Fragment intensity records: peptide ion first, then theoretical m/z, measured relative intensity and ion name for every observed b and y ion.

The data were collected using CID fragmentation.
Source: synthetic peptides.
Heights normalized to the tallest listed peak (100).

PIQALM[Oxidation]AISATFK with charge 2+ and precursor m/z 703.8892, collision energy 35
211.144 <8>(b2)  294.181 <11>(y2)  339.203 <44>(b3)  395.229 <27>(y3)
410.240 <37>(b4)  466.266 <31>(y4)  499.273 <5>(y9(2+))  523.324 <25>(b5)
553.298 <100>(y5)  598.821 <71>(y11(2+))  655.363 <18>(y12(2+))  666.382 <40>(y6)
670.359 <24>(b6)  737.419 <54>(y7)  741.396 <31>(b7)  854.480 <53>(b8)
884.455 <84>(y8)  941.512 <20>(b9)  997.539 <65>(y9)  1012.550 <9>(b10)
1068.576 <90>(y10)  1113.597 <12>(b11)  1196.634 <82>(y11)  1260.666 <3>(b12)
1309.718 <2>(y12)

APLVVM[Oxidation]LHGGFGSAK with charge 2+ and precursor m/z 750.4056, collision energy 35
218.150 <1>(y2)  282.181 <13>(b3)  305.182 <4>(y3)  312.161 <1>(y7(2+))
362.203 <10>(y4)  380.690 <1>(y8(2+))  381.250 <32>(b4)  437.233 <2>(y9(2+))
439.252 <1>(b8(2+))  467.763 <1>(b9(2+))  480.318 <19>(b5)  496.273 <1>(b10(2+))
509.272 <9>(y5)  510.750 <7>(y10(2+))  560.284 <20>(y11(2+))  566.293 <22>(y6)
569.807 <4>(b11(2+))  598.318 <4>(b12(2+))  609.819 <42>(y12(2+))  623.315 <100>(y7)
627.353 <19>(b6)  641.834 <7>(b13(2+))  666.361 <39>(y13(2+))  677.353 <15>(b14(2+))
714.887 <47>(y14(2+))  740.438 <28>(b7)  760.374 <72>(y8)  873.458 <52>(y9)
877.496 <50>(b8)  934.518 <13>(b9)  991.539 <9>(b10)  1020.493 <64>(y10)
1119.562 <90>(y11)  1138.608 <16>(b11)  1195.629 <8>(b12)  1218.630 <24>(y12)
1282.661 <8>(b13)  1331.714 <12>(y13)  1353.698 <12>(b14)  1428.767 <1>(y14)

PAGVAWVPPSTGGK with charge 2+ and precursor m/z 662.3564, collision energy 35
204.134 <1>(y2)  226.119 <4>(b3)  261.156 <1>(y3)  325.187 <12>(b4)
362.203 <1>(y4)  396.224 <14>(b5)  449.235 <1>(y5)  464.748 <1>(y9(2+))
500.267 <1>(y10(2+))  546.288 <2>(y6)  549.801 <1>(y11(2+))  578.311 <1>(y12(2+))
582.303 <30>(b6)  613.830 <1>(y13(2+))  643.341 <100>(y7)  681.372 <52>(b7)
742.409 <29>(y8)  778.425 <2>(b8)  875.477 <1>(b9)  928.489 <31>(y9)
962.509 <1>(b10)  999.526 <34>(y10)  1063.557 <1>(b11)  1098.594 <1>(y11)
1120.579 <1>(b12)  1155.616 <4>(y12)  1177.600 <1>(b13)  1226.653 <1>(y13)

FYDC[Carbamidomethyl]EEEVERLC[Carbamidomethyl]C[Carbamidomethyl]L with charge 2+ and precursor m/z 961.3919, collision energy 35
292.133 <19>(y2)  311.139 <2>(b2)  426.166 <9>(b3)  452.163 <40>(y3)
475.233 <1>(y7(2+))  565.247 <15>(y4)  586.197 <5>(b4)  604.276 <1>(y9(2+))
679.272 <9>(b10(2+))  715.239 <9>(b5)  721.348 <94>(y5)  735.814 <8>(b11(2+))
748.813 <4>(y11(2+))  806.326 <11>(y12(2+))  815.829 <12>(b12(2+))  844.282 <13>(b6)
850.391 <100>(y6)  887.858 <16>(y13(2+))  895.845 <54>(b13(2+))  949.459 <40>(y7)
973.324 <8>(b7)  1072.393 <29>(b8)  1078.502 <35>(y8)  1201.435 <28>(b9)
1207.545 <30>(y9)  1336.587 <11>(y10)  1357.536 <54>(b10)  1470.621 <87>(b11)
1496.618 <11>(y11)  1611.645 <15>(y12)  1630.651 <63>(b12)  1774.708 <1>(y13)
1790.682 <1>(b13)

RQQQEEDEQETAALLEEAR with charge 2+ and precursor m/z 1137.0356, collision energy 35
375.199 <3>(y3)  413.226 <2>(b3)  487.269 <1>(y9(2+))  504.241 <2>(y4)
541.284 <3>(b4)  551.791 <1>(y10(2+))  586.252 <1>(b9(2+))  617.325 <3>(y5)
650.774 <1>(b10(2+))  670.327 <10>(b5)  680.341 <1>(y12(2+))  701.297 <1>(b11(2+))
730.409 <4>(y6)  736.816 <1>(b12(2+))  737.855 <1>(y13(2+))  772.335 <4>(b13(2+))
799.369 <15>(b6)  801.446 <6>(y7)  802.376 <2>(y14(2+))  828.877 <1>(b14(2+))
872.484 <6>(y8)  885.419 <1>(b15(2+))  914.396 <100>(b7)  930.927 <1>(y16(2+))
949.940 <1>(b16(2+))  973.531 <21>(y9)  994.956 <1>(y17(2+))  1014.461 <1>(b17(2+))
1043.439 <16>(b8)  1049.980 <1>(b18(2+))  1102.574 <4>(y10)  1171.497 <4>(b9)
1230.632 <16>(y11)  1300.540 <14>(b10)  1359.675 <78>(y12)  1401.588 <2>(b11)
1472.625 <5>(b12)  1474.702 <13>(y13)  1543.662 <6>(b13)  1603.745 <8>(y14)
1656.746 <5>(b14)  1732.787 <2>(y15)  1769.830 <3>(b15)  1860.846 <1>(y16)
1898.873 <6>(b16)  1988.904 <1>(y17)

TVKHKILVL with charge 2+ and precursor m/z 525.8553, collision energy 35
201.123 <2>(b2)  231.170 <3>(y2)  293.220 <1>(y5(2+))  329.218 <1>(b3)
344.254 <1>(y3)  354.232 <1>(b6(2+))  361.750 <1>(y6(2+))  410.774 <5>(b7(2+))
425.797 <10>(y7(2+))  457.338 <1>(y4)  460.308 <100>(b8(2+))  466.277 <1>(b4)
475.331 <1>(y8(2+))  585.433 <3>(y5)  594.372 <1>(b5)  707.456 <2>(b6)
722.492 <10>(y6)  820.540 <5>(b7)  850.587 <4>(y7)  919.609 <1>(b8)
949.656 <1>(y8)

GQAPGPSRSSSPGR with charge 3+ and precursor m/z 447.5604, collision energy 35
165.100 <1>(y3(2+))  186.087 <21>(b2)  208.616 <1>(y4(2+))  232.140 <1>(y2)
257.124 <27>(b3)  329.193 <1>(y3)  354.177 <1>(b4)  373.699 <1>(y7(2+))
376.196 <1>(b8(2+))  411.199 <1>(b5)  416.225 <1>(y4)  417.215 <1>(y8(2+))
419.712 <1>(b9(2+))  463.228 <2>(b10(2+))  465.741 <2>(y9(2+))  494.252 <4>(y10(2+))
503.257 <1>(y5)  506.744 <1>(b11(2+))  508.251 <1>(b6)  542.778 <100>(y11(2+))
555.270 <1>(b12(2+))  578.297 <45>(y12(2+))  590.289 <1>(y6)  595.283 <1>(b7)
925.449 <1>(b10)  1012.481 <1>(b11)